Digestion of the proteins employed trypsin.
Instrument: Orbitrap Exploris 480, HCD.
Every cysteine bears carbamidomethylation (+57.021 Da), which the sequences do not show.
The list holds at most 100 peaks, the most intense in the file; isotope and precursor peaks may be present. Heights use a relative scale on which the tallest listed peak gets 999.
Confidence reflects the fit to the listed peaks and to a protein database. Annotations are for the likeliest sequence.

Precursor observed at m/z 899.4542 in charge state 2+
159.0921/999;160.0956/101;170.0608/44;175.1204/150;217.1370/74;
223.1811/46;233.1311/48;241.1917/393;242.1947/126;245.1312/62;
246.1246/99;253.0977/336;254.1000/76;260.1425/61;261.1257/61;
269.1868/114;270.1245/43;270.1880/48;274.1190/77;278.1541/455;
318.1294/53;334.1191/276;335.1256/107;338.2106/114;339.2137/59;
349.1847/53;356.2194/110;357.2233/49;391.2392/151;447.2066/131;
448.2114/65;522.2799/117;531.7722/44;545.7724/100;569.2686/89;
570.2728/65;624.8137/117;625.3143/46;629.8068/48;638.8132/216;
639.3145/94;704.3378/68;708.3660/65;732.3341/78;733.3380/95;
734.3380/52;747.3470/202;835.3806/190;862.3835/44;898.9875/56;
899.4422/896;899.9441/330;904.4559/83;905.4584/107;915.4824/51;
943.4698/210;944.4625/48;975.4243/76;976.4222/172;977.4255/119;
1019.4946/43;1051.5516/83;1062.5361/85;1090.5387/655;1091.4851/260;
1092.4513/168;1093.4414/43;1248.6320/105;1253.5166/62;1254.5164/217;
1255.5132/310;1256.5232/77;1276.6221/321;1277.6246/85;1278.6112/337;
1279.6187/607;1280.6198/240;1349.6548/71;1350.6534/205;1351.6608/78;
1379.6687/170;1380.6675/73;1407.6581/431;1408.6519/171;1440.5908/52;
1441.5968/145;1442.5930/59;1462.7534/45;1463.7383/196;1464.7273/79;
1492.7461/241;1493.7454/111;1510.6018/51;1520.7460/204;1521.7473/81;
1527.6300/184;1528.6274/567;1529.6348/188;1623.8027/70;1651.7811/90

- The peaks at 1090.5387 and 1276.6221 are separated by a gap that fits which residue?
  Between the peaks lies a gap of 186.0834, matching tryptophan (W), for which the residue mass is 186.0793.

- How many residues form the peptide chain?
  Its length is 14 residues.

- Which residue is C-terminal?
  K, that is, lysine.

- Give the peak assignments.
  imm(W): 159.0921
imm(W) M+1: 160.0956
y(2)-H2O: 260.1425
y(2)-NH3: 261.1257
y(2): 278.1541
y(3): 391.2392
y(4): 522.2799
b(9)(2+): 545.7724
b(10)-H2O(2+): 629.8068
b(10)(2+): 638.8132
b(10)(2+) M+1: 639.3145
b(11)(2+): 704.3378
y(5): 708.3660
b(6): 747.3470
b(8): 943.4698
y(8): 1051.5516
b(9): 1090.5387
a(10): 1248.6320
b(10): 1276.6221
b(10) M+1: 1277.6246
a(11): 1379.6687
a(11) M+1: 1380.6675
b(11): 1407.6581
b(11) M+1: 1408.6519
a(12): 1492.7461
a(12) M+1: 1493.7454
b(12): 1520.7460
b(12) M+1: 1521.7473
b(13): 1651.7811

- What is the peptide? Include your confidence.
  TTCLRDPVFWMIMK
Estimated confidence: 90%
Also possible: none close